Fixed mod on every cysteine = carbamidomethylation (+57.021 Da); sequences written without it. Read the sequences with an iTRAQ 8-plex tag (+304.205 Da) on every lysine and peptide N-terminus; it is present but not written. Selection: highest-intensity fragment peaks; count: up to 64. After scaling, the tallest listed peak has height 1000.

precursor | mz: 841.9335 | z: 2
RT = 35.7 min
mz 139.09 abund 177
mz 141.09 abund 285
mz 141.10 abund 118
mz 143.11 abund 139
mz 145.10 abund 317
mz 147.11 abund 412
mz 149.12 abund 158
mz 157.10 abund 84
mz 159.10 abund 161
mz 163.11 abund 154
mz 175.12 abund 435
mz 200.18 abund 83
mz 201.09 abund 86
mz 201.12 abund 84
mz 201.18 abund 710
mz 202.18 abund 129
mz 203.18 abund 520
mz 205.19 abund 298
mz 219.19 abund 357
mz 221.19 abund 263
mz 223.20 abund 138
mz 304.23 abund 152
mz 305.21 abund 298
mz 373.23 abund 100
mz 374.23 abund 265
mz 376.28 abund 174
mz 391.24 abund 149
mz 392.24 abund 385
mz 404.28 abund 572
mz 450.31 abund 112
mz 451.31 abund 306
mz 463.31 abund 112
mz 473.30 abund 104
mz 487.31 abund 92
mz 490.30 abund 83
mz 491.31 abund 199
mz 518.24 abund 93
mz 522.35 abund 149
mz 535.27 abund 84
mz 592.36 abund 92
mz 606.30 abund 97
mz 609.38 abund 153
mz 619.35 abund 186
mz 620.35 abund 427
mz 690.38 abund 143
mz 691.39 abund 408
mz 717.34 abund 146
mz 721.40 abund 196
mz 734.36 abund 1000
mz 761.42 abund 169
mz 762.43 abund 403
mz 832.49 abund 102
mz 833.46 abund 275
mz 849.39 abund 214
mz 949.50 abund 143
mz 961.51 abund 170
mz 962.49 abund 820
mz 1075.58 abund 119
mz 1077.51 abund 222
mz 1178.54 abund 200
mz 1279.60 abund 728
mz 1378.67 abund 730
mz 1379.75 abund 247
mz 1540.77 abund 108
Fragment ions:
y6	734.36
y8	962.49
b10-NH3	1378.67
y11	1279.60
b1	404.28
y1	175.12
tag ion	305.21
y9	1077.51
y7	849.39
y10	1178.54
b4	721.40
a1	376.28
y6-NH3	717.34
b6	949.50
y5	606.30
y4-NH3	518.24
b2-H2O	487.31
y4	535.27
Candidates:
1. VTTDIDQACSIR - secure
PTMs: only the fixed ones; Chemical formula: C62[13C]7H119N20[15N]O25S; Matched intensity: 39%; Bonds covered: 9 of 11
Likely co-fragmented peptide: SVEAAAELSAK/2 at m/z 842.49, with y1 451.31, b2 491.31, y2 522.35, y3 609.38, b3 620.35, b4 691.39, b5 762.43, b6 833.46

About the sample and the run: Species sampled: Capra hircus. Experimental condition: strain: Anhui white goat; material: ovary; itraq mix: prepubertal and pubertal ovaries. enzyme=trypsin. Measurements were performed with Q Exactive HF as the instrument.